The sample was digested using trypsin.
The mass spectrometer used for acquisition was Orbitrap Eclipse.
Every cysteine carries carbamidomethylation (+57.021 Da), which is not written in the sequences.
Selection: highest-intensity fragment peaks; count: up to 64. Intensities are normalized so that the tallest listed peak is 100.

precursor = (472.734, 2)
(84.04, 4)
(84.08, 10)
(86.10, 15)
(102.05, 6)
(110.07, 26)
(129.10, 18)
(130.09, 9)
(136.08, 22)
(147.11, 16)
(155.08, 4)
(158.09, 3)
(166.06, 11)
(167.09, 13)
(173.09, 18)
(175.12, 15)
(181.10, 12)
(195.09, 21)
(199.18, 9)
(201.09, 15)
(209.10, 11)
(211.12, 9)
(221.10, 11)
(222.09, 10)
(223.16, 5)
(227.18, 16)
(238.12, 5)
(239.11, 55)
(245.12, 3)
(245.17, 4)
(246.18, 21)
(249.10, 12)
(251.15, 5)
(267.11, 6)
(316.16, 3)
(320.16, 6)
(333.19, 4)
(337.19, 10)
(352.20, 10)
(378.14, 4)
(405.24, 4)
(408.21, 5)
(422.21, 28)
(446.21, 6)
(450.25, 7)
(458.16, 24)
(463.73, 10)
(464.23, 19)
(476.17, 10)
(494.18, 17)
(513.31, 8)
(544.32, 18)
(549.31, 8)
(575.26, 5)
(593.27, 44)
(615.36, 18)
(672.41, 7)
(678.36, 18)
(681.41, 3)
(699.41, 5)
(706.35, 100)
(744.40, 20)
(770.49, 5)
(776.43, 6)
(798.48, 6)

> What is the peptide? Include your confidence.
THLEMASR
How sure: 99%

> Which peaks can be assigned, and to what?
- immonium E-H2O, 84.04
- immonium L/I, 86.10
- immonium E, 102.05
- immonium H, 110.07
- y1-NH3+, 158.09
- y1+, 175.12
- a2+, 211.12
- b2-H2O+, 221.10
- internal HL-CO, 223.16
- b2+, 239.11
- y2-NH3+, 245.12
- internal HL, 251.15
- y3-NH3+, 316.16
- y3+, 333.19
- b3+, 352.20
- y7++, 422.21
- prec-H2O++, 463.73
- y4+, 464.23
- y5-H2O+, 575.26
- y5+, 593.27
- y6+, 706.35

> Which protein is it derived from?
Uncharacterized protein (TGME49_266435, S8G7E2), residues 1806 to 1813.

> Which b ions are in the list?
b2 and b3.

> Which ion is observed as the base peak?
m/z 706.35 represents y6+, namely the last 6 residues (LEMASR), charge 1+.

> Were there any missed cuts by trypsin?
Count: 0.